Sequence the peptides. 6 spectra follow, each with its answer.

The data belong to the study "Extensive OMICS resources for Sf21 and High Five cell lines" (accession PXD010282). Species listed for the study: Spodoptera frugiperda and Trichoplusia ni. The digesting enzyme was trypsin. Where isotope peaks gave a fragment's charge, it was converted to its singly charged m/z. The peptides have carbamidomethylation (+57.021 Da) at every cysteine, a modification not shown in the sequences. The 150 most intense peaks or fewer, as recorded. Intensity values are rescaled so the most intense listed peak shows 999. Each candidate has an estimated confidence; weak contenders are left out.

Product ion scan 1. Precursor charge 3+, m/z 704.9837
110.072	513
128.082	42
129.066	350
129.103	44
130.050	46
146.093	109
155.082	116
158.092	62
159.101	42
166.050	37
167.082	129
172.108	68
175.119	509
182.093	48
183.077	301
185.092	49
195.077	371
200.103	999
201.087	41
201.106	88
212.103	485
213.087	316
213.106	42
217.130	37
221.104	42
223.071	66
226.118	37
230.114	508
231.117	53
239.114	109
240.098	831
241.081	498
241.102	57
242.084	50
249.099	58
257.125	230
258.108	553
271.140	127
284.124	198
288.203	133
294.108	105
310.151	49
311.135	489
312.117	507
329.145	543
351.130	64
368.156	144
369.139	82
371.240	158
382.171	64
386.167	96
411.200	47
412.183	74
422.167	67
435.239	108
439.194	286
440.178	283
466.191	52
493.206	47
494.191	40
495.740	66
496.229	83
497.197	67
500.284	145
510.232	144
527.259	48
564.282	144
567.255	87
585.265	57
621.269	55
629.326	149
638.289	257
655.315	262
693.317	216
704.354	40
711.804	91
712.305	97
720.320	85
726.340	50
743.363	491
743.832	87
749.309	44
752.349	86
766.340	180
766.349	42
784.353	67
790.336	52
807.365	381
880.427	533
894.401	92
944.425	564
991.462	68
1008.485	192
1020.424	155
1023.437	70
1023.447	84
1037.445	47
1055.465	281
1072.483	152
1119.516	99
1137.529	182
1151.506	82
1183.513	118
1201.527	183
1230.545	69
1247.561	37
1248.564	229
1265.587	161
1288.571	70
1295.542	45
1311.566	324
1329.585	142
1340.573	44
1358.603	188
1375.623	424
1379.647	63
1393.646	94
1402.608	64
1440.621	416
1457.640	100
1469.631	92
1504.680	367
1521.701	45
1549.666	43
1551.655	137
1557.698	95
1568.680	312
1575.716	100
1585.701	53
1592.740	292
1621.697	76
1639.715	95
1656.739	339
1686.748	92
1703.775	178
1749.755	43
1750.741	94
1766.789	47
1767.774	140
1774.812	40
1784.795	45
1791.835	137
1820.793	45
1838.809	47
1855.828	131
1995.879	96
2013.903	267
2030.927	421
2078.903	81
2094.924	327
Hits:
* QEAQAQQQEQHNEEM[+15.9949]IR (confidence 0.99)
Chemical formula: C83H133N29O34S
Calculated monoisotopic mass: 2111.9290 Da
Precursor mass error: +0.1 ppm
Explained intensity: 64%
Species: Spodoptera frugiperda
Annotation: 175.119 [y1] | 288.203 [y2] | 435.239 [y3] | 564.282 [y4] | 693.317 [y5] | 807.365 [y6] | 944.425 [y7] | 1072.483 [y8] | 1201.527 [y9] | 1329.585 [y10] | 1457.640 [y11] | 1585.701 [y12] | 1656.739 [y13] | 1784.795 [y14] | 1855.828 [y15] | 258.108 [b2] | 329.145 [b3] | 784.353 [b7] | 1549.666 [b13] | 158.092 [y1-NH3] | 371.240 [y3-CH4SO] | 500.284 [y4-CH4SO] | 629.326 [y5-CH4SO] | 743.363 [y6-CH4SO] | 790.336 [y6-NH3] | 880.427 [y7-CH4SO] | 1008.485 [y8-CH4SO] | 1055.465 [y8-NH3] | 1137.529 [y9-CH4SO] | 1183.513 [y9-H2O] | 1265.587 [y10-CH4SO] | 1311.566 [y10-H2O] | 1393.646 [y11-CH4SO] | 1440.621 [y11-NH3] | 720.320 [y11-H2O++] | 1521.701 [y12-CH4SO] | 1568.680 [y12-NH3] | 1592.740 [y13-CH4SO] | 1639.715 [y13-NH3] | 1766.789 [y14-H2O] | 1767.774 [y14-NH3] | 1791.835 [y15-CH4SO] | 1838.809 [y15-NH3] | 240.098 [b2-H2O] | 241.081 [b2-NH3] | 311.135 [b3-H2O] | 312.117 [b3-NH3] | 439.194 [b4-H2O] | 440.178 [b4-NH3] | 510.232 [b5-H2O] | 638.289 [b6-H2O] | 766.349 [b7-H2O] | 894.401 [b8-H2O] | 1023.447 [b9-H2O] | 1151.506 [b10-H2O] | 1288.571 [b11-H2O] | 1402.608 [b12-H2O] | 230.114 [a2] | 172.108 [int(AQ-CO)] | 183.077 [int(EA-H2O)] | 200.103 [int(AQ)] | 201.087 [int(EA)] | 257.125 [int(QQ)] | 271.140 [int(AQA)] | 368.156 [int(QQE-H2O)] | 386.167 [int(QQE)] | 110.072 [immonium H] | 201.106 [int(AQ) 13C] | 231.117 [a2 13C] | 241.102 [b2-H2O 13C] | 242.084 [b2-NH3 13C]

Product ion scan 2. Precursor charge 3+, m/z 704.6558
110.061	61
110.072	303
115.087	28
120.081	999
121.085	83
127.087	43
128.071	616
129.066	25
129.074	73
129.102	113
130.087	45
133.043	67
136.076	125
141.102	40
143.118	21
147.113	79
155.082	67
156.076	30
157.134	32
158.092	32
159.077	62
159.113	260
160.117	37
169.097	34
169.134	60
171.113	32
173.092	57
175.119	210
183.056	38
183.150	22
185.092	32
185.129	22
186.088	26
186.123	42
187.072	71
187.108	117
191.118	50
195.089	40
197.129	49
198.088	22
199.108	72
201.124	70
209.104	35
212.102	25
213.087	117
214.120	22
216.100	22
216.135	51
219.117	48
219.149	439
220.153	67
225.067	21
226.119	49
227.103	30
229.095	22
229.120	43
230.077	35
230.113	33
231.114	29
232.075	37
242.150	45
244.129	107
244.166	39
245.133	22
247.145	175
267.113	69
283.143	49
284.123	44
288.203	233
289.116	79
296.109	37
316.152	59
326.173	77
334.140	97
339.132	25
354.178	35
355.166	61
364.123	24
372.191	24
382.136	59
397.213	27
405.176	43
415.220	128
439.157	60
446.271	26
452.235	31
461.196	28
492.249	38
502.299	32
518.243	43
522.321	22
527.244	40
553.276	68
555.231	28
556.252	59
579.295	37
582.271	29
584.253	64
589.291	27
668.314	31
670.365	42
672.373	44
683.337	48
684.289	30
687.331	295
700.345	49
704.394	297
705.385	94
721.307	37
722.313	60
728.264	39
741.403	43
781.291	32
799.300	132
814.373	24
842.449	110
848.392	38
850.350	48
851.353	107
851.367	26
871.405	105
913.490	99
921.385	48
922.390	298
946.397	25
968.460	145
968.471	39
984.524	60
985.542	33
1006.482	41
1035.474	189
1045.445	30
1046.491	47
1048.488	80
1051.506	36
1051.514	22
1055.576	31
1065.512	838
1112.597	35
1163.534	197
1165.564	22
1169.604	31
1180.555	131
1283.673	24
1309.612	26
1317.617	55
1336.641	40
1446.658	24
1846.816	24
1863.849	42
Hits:
* DAFACYTNGGAAATASHSALR (confidence 0.99)
Chemical formula: C88H134N28O31S
Calculated monoisotopic mass: 2110.9491 Da
Precursor mass error: -1.6 ppm
Explained intensity: 25%
Annotation: 175.119 [y1] | 288.203 [y2] | 446.271 [y4] | 670.365 [y6] | 741.403 [y7] | 842.449 [y8] | 913.490 [y9] | 984.524 [y10] | 1169.604 [y13] | 187.072 [b2] | 334.140 [b3] | 405.176 [b4] | 158.092 [y1-NH3] | 159.077 [a2] | 186.088 [int(GGA)] | 214.120 [int(AAA)] | 226.119 [int(AAT-H2O)] | 229.095 [int(NGG)] | 244.129 [int(AAT)] | 110.072 [immonium H] | 120.081 [immonium F] | 133.043 [immonium C(cam)] | 136.076 [immonium Y] | 121.085 [immonium F 13C] | 245.133 [int(AAT) 13C] | 985.542 [y10 13C]

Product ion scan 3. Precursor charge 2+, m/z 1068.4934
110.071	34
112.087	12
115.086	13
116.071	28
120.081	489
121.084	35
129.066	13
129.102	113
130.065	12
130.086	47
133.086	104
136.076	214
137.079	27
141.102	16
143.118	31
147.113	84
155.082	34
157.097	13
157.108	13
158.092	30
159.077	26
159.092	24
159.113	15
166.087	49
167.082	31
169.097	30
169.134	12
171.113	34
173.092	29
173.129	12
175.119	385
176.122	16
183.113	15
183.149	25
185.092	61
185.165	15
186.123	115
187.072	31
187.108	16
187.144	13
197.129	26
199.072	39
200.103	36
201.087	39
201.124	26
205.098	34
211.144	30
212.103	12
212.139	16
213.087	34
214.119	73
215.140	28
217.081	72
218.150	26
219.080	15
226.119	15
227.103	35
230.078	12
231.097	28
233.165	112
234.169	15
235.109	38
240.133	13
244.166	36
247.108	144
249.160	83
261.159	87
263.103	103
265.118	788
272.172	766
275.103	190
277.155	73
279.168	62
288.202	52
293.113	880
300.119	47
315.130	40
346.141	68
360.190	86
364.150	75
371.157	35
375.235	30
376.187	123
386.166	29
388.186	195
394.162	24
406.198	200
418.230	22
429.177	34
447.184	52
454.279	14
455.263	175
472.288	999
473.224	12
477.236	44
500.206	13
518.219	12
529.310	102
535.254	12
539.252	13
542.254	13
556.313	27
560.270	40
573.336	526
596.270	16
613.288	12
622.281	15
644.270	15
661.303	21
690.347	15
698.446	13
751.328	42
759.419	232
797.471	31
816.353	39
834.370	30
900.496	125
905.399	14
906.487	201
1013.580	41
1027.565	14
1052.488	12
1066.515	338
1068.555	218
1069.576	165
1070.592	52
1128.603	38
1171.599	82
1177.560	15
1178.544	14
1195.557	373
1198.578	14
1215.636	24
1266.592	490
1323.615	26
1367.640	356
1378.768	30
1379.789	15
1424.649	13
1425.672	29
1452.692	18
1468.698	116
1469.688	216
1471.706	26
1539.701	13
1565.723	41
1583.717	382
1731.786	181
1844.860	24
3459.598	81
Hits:
* EYLFDTTAECFWTPSIR (confidence 0.99)
Chemical formula: C98H138N22O30S
Calculated monoisotopic mass: 2134.9670 Da
Precursor mass error: +2.5 ppm
Explained intensity: 66%
Annotation: 175.119 [y1] | 288.202 [y2] | 375.235 [y3] | 472.288 [y4] | 573.336 [y5] | 759.419 [y6] | 906.487 [y7] | 1066.515 [y8] | 1195.557 [y9] | 1266.592 [y10] | 1367.640 [y11] | 1468.698 [y12] | 1583.717 [y13] | 293.113 [b2] | 406.198 [b3] | 157.108 [y1-H2O] | 158.092 [y1-NH3] | 454.279 [y4-H2O] | 455.263 [y4-NH3] | 556.313 [y5-NH3] | 275.103 [b2-H2O] | 388.186 [b3-H2O] | 535.254 [b4-H2O] | 751.328 [b6-H2O] | 265.118 [a2] | 155.082 [int(TA-H2O)] | 157.097 [int(PS-CO)] | 167.082 [int(PS-H2O)] | 173.092 [int(TA)] | 173.129 [int(SI-CO)] | 183.113 [int(SI-H2O)] | 185.092 [int(PS)] | 199.072 [int(DT-H2O)] | 201.087 [int(AE)] | 201.124 [int(SI)] | 217.081 [int(DT)] | 233.165 [int(LF-CO)] | 235.109 [int(FD-CO)] | 249.160 [int(YL-CO)] | 261.159 [int(LF)] | 263.103 [int(FD)] | 277.155 [int(YL)] | 346.141 [int(FDT-H2O)] | 364.150 [int(FDT)] | 376.187 [int(LFD)] | 477.236 [int(LFDT)] | 539.252 [int(YLFD)] | 112.087 [immonium R-NH3] | 120.081 [immonium F] | 136.076 [immonium Y] | 159.092 [immonium W] | 121.084 [immonium F 13C] | 137.079 [immonium Y 13C] | 176.122 [y1 13C] | 234.169 [int(LF-CO) 13C]

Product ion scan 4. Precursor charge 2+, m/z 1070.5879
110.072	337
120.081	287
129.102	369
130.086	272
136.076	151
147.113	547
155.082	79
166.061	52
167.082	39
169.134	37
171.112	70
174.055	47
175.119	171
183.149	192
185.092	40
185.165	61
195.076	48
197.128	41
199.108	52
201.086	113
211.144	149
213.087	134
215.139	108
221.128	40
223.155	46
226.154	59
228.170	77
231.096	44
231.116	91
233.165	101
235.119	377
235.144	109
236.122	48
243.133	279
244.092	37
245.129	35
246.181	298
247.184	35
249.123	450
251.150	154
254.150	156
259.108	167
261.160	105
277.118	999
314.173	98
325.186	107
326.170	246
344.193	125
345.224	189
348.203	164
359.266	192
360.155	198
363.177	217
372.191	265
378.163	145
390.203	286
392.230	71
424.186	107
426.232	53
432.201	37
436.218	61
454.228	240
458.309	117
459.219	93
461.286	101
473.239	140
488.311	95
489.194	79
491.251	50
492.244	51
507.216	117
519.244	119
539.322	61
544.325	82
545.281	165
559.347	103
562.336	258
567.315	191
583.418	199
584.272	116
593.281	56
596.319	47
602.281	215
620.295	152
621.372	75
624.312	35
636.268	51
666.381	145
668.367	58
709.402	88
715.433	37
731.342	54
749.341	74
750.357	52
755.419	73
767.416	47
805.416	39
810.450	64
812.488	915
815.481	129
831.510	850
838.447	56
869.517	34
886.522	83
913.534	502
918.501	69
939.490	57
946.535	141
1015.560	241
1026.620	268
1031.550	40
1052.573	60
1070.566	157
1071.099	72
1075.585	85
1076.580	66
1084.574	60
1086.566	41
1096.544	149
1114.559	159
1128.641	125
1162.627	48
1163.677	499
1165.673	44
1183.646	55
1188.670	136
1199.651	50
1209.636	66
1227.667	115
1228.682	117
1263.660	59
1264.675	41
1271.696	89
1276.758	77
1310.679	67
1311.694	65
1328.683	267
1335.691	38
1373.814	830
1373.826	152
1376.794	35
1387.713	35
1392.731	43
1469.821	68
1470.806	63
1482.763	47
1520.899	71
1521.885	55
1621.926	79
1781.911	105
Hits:
* EFIETFPIHLTPGVAELVK (confidence 0.99)
Chemical formula: C102H158N22O28
Calculated monoisotopic mass: 2139.1616 Da
Precursor mass error: -0.2 ppm
Explained intensity: 62%
Species: Spodoptera frugiperda
Annotation: 147.113 [y1] | 246.181 [y2] | 359.266 [y3] | 488.311 [y4] | 559.347 [y5] | 715.433 [y7] | 812.488 [y8] | 913.534 [y9] | 1026.620 [y10] | 1163.677 [y11] | 1276.758 [y12] | 1373.814 [y13] | 1520.899 [y14] | 1621.926 [y15] | 277.118 [b2] | 390.203 [b3] | 519.244 [b4] | 620.295 [b5] | 1114.559 [b9] | 1328.683 [b11] | 1482.763 [b13] | 1781.911 [b16] | 129.102 [y1-H2O] | 130.086 [y1-NH3] | 228.170 [y2-H2O] | 259.108 [b2-H2O] | 372.191 [b3-H2O] | 602.281 [b5-H2O] | 749.341 [b6-H2O] | 1096.544 [b9-H2O] | 1209.636 [b10-H2O] | 1310.679 [b11-H2O] | 249.123 [a2] | 491.251 [a4] | 1086.566 [a9] | 155.082 [int(PG)] | 171.112 [int(VA)] | 183.149 [int(PI-CO)] | 197.128 [int(LT-H2O)] | 199.108 [int(TP)] | 201.086 [int(AE)] | 211.144 [int(PI)] | 213.087 [int(ET-H2O)] | 215.139 [int(LT)] | 223.155 [int(IH-CO)] | 231.096 [int(ET)] | 233.165 [int(FI-CO)] | 243.133 [int(IE)] | 245.129 [int(FP)] | 251.150 [int(IH)] | 254.150 [int(PGV)] | 261.160 [int(FI)] | 314.173 [int(AEL)] | 325.186 [int(PGVA)] | 348.203 [int(PIH)] | 360.155 [int(ETF-H2O)] | 378.163 [int(ETF)] | 454.228 [int(PGVAE)] | 461.286 [int(PIHL)] | 562.336 [int(PIHLT)] | 567.315 [int(PGVAEL)] | 110.072 [immonium H] | 120.081 [immonium F] | 247.184 [y2 13C] | 750.357 [b6-H2O 13C] | 1311.694 [b11-H2O 13C] | 1521.885 [y14 13C]

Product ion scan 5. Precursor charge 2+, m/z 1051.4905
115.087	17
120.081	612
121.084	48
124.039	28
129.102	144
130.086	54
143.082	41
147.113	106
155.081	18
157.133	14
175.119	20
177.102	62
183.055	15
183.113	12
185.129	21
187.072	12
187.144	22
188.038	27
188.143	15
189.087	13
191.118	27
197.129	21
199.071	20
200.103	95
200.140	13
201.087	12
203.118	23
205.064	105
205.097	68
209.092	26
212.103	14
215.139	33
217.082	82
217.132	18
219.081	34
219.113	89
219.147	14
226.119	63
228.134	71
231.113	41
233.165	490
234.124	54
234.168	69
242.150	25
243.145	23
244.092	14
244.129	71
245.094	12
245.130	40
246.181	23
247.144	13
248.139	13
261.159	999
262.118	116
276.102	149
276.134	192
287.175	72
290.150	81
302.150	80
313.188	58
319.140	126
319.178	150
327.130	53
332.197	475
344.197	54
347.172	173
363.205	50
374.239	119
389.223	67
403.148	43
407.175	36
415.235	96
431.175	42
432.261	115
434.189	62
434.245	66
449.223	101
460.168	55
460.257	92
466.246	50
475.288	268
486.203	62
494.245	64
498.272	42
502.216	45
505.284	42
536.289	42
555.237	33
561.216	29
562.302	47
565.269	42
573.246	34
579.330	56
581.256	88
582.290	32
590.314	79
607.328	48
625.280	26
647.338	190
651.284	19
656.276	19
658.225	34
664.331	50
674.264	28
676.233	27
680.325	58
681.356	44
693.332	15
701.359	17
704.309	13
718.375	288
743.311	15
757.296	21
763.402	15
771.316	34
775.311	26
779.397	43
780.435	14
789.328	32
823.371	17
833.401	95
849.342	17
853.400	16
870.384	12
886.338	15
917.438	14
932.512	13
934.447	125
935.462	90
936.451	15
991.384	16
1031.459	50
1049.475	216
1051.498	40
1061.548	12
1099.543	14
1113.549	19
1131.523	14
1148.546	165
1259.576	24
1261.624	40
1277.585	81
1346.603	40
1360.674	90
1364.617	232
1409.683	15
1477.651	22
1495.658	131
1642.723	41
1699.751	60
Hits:
* LFAAGFMSEVDTDAGDTLNK (confidence 0.99)
Chemical formula: C91H140N22O33S
Calculated monoisotopic mass: 2100.9674 Da
Precursor mass error: -0.4 ppm
Explained intensity: 67%
Annotation: 147.113 [y1] | 374.239 [y3] | 475.288 [y4] | 590.314 [y5] | 647.338 [y6] | 718.375 [y7] | 833.401 [y8] | 934.447 [y9] | 1049.475 [y10] | 1148.546 [y11] | 1277.585 [y12] | 1364.617 [y13] | 1495.658 [y14] | 1642.723 [y15] | 1699.751 [y16] | 261.159 [b2] | 332.197 [b3] | 460.257 [b5] | 607.328 [b6] | 129.102 [y1-H2O] | 130.086 [y1-NH3] | 243.145 [y2-H2O] | 244.129 [y2-NH3] | 1031.459 [y10-H2O] | 1131.523 [y11-NH3] | 1259.576 [y12-H2O] | 1346.603 [y13-H2O] | 1477.651 [y14-H2O] | 233.165 [a2] | 432.261 [a5] | 579.330 [a6] | 1051.498 [parent++] | 115.087 [int(AA-CO)] | 143.082 [int(AA)] | 177.102 [int(GF-CO)] | 187.072 [int(DA)] | 187.144 [int(TL-CO)] | 189.087 [int(SE-CO)] | 191.118 [int(FA-CO)] | 197.129 [int(TL-H2O)] | 199.071 [int(SE-H2O)] | 200.103 [int(AAG)] | 200.140 [int(LN-CO)] | 205.097 [int(GF)] | 215.139 [int(TL)] | 217.082 [int(SE)] | 219.081 [int(MS)] | 219.113 [int(FA)] | 228.134 [int(LN)] | 244.092 [int(DAG)] | 276.134 [int(AGF)] | 290.150 [int(FAA)] | 347.172 [int(FAAG)] | 403.148 [int(DTDA)] | 407.175 [int(AGFM)] | 431.175 [int(SEVD)] | 120.081 [immonium F] | 121.084 [immonium F 13C] | 234.168 [a2 13C] | 935.462 [y9 13C] | 936.451 [y9 13C2]

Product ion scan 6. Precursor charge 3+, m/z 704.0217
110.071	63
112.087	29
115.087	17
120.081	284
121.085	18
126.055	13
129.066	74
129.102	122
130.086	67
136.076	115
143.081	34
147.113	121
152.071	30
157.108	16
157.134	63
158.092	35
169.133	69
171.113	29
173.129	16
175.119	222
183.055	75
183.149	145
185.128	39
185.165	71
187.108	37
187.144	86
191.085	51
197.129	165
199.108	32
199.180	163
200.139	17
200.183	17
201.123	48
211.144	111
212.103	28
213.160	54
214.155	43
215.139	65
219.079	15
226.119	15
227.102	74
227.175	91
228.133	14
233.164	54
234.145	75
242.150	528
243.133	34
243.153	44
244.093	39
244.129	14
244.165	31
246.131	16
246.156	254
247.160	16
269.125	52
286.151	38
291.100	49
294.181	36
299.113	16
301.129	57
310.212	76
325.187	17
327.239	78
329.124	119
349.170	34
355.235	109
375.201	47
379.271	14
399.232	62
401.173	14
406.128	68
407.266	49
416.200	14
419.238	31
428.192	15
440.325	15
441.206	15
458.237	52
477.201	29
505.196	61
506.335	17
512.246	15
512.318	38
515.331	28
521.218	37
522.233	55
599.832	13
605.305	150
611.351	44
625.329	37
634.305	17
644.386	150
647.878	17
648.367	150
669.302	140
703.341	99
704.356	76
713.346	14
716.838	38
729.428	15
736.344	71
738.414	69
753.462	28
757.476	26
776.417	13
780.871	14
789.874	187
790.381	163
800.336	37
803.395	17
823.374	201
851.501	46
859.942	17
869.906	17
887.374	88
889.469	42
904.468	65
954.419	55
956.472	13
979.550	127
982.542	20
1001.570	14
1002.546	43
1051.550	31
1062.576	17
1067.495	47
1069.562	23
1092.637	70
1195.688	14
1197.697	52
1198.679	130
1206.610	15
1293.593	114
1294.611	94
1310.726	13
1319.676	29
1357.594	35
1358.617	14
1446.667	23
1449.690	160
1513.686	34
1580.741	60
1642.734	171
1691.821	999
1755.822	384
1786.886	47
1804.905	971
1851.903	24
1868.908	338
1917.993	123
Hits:
* GAILLERPELMSMFM[+15.9949]EAR (confidence 0.99)
Chemical formula: C91H152N24O27S3
Calculated monoisotopic mass: 2109.0421 Da
Precursor mass error: +0.6 ppm
Explained intensity: 55%
Annotation: 175.119 [y1] | 246.156 [y2] | 375.201 [y3] | 522.233 [y4] | 669.302 [y5] | 800.336 [y6] | 887.374 [y7] | 1357.594 [y11] | 1513.686 [y12] | 1642.734 [y13] | 1755.822 [y14] | 1868.908 [y15] | 129.066 [b2] | 242.150 [b3] | 355.235 [b4] | 753.462 [b7] | 979.550 [b9] | 1092.637 [b10] | 157.108 [y1-H2O] | 158.092 [y1-NH3] | 458.237 [y4-CH4SO] | 605.305 [y5-CH4SO] | 736.344 [y6-CH4SO] | 823.374 [y7-CH4SO] | 954.419 [y8-CH4SO] | 1067.495 [y9-CH4SO] | 1293.593 [y11-CH4SO] | 1449.690 [y12-CH4SO] | 1691.821 [y14-CH4SO] | 869.906 [y14-NH3++] | 1804.905 [y15-CH4SO] | 1917.993 [y16-CH4SO] | 214.155 [a3] | 327.239 [a4] | 399.232 [int(LER)] | 512.246 [int(ERPE)] | 512.318 [int(LLER)] | 112.087 [immonium R-NH3] | 120.081 [immonium F] | 121.085 [immonium F 13C] | 243.153 [b3 13C] | 247.160 [y2 13C] | 1294.611 [y11-CH4SO 13C] | 1358.617 [y11 13C]